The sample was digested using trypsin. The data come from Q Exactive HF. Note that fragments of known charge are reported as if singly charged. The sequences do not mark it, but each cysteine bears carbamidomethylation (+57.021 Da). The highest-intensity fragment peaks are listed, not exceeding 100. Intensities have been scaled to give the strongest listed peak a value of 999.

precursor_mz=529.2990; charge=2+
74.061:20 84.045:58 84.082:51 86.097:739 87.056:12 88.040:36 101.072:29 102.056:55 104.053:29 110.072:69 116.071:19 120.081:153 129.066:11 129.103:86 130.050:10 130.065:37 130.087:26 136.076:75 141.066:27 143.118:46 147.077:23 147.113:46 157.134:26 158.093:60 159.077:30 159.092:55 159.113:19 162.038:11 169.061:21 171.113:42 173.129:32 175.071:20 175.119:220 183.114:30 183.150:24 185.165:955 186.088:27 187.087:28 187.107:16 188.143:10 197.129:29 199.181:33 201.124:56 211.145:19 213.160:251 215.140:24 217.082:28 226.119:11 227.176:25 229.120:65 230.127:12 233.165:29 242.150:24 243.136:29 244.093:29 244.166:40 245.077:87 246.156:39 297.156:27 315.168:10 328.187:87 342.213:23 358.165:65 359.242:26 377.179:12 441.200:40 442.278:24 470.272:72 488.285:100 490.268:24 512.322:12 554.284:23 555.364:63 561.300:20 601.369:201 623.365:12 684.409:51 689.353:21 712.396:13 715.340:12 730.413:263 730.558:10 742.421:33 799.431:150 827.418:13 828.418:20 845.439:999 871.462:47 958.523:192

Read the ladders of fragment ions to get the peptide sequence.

Precursor m/z 529.2990 at 2+ works out to 1056.583 Da neutral mass.

y series (read from the C-terminus; start 19.018, water plus a proton):
y1 175.119: +156.101 = R
y2 246.156: +71.037 = A
y3 359.242: +113.086 = L/I
y4 488.285: +129.043 = a mass that would fit E
y5 601.369: +113.084 = L/I
y6 730.413: +129.044 = E
y7 845.439: +115.026 = D
y8 958.523: +113.084 = L/I
Delta mass, final y ion to intact peptide (MH+): 99.07 = V

Beginning at a proton (1.007), read the b ions from the N-terminus:
b2 213.160: +212.153 = a mass that would fit L/I + V
b3 328.187: +115.027 = D

Partial sequence: VLDEL{129.043}LAR. Mass does not tell L from I, so L stands for either.

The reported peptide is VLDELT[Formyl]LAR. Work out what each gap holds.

129.043 = T[Formyl] (calculated 129.043)
The whole peptide comes to 1056.582 Da, against 1056.583 measured.

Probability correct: 90%
Explained peaks:
y7 845.439
a2 185.165
L/I immonium 86.097
y6 730.413
b2 213.160
y1 175.119
y5 601.369
y8 958.523
y4 488.285
b3 328.187
int(DE) 245.077
y4-H2O 470.272
int(LD) 229.120
int(LDE) 358.165
y1-NH3 158.093
E-H2O immonium 84.045
int(LD-CO) 201.124
E immonium 102.056
y2 246.156
D immonium 88.040
int(EL) 243.136
int(DE-CO) 217.082
y3 359.242
int(EL-CO) 215.140
y3-NH3 342.213
y7-NH3 828.418
y6-H2O 712.396